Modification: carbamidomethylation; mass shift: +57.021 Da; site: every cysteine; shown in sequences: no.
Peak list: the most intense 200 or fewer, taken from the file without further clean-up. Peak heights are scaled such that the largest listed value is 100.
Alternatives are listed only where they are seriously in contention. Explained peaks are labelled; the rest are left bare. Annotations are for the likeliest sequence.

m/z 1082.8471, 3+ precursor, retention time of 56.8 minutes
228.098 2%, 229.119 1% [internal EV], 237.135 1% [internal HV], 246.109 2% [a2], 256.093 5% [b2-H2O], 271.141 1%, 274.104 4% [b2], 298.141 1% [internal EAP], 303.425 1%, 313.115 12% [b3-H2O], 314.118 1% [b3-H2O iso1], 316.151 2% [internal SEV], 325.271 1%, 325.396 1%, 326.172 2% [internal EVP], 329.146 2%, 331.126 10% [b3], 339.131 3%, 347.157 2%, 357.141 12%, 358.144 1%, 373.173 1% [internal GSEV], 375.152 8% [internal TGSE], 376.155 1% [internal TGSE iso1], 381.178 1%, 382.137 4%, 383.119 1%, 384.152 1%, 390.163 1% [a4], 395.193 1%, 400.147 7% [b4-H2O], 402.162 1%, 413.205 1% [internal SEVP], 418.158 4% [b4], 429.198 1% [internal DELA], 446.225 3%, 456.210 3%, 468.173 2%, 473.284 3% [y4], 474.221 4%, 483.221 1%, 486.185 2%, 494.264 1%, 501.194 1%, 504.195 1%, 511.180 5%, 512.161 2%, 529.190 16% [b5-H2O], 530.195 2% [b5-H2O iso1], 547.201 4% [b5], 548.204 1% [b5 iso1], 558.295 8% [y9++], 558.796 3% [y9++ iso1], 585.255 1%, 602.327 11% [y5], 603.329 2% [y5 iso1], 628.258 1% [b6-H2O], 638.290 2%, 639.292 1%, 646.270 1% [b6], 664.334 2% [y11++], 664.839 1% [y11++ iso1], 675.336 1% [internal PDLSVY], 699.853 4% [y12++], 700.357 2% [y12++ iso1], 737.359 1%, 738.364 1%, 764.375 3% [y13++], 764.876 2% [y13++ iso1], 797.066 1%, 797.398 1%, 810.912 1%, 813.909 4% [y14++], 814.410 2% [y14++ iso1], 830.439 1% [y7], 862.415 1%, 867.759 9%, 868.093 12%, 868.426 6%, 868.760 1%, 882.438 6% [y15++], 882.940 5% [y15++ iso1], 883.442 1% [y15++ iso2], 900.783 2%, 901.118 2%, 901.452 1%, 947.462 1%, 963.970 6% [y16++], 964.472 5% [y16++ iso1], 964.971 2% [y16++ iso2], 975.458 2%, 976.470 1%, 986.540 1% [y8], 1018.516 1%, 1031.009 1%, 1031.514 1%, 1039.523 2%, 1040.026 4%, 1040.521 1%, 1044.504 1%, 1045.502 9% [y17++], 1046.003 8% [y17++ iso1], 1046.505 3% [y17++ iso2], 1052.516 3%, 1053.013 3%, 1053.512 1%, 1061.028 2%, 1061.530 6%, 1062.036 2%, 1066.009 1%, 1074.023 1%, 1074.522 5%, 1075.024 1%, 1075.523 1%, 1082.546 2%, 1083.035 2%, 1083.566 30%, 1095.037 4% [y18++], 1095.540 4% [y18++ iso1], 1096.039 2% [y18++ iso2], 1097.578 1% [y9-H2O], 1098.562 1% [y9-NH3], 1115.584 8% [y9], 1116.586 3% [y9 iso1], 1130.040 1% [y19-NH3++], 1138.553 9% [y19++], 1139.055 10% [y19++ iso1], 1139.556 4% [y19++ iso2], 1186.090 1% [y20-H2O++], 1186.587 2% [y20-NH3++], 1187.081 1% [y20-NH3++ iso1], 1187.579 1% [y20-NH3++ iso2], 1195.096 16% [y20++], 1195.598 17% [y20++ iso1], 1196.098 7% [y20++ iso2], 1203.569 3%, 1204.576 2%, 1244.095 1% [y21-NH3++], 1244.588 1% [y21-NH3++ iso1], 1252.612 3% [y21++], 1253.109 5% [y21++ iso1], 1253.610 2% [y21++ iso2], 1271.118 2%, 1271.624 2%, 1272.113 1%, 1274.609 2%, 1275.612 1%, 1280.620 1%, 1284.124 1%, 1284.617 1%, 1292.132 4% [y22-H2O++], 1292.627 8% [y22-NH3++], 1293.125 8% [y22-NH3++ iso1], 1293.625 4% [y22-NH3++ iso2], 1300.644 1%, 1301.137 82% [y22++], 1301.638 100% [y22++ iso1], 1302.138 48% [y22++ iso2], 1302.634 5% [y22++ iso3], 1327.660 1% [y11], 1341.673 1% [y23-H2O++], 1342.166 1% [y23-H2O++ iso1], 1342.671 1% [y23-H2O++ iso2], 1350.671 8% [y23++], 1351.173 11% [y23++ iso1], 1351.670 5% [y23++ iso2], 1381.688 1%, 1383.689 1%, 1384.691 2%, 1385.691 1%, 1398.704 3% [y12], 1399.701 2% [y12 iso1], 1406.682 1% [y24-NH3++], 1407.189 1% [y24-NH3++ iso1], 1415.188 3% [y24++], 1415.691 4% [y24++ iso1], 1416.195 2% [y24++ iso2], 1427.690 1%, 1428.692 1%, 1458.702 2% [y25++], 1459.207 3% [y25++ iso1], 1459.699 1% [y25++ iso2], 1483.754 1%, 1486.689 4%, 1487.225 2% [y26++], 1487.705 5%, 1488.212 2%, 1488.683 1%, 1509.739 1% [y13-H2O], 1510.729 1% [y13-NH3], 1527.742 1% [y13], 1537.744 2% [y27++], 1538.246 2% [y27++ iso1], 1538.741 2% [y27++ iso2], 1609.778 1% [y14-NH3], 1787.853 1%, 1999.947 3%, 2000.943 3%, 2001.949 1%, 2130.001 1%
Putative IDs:
1) (+43.01)-ETGSEVPDLSVYYHVEAPDERLDELANR - 0.90
PTMs: carbamylation on the N-terminus | Error: +2.5 ppm | Cleavages seen: 22 of 27 | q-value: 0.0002 | Source protein: Serine protease (NITINOP_1488, A0A0S4KRT8) | Location: 87-114 | Species: Candidatus Nitrospira | Observed mass: 3245.519 Da

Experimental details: The biological source of the sample is Candidatus Nitrospira inopinata. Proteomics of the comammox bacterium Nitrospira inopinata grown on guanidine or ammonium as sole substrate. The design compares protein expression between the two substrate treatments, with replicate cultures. The digest was prepared with trypsin. Fragmentation by HCD; spectra measured on Q Exactive HF.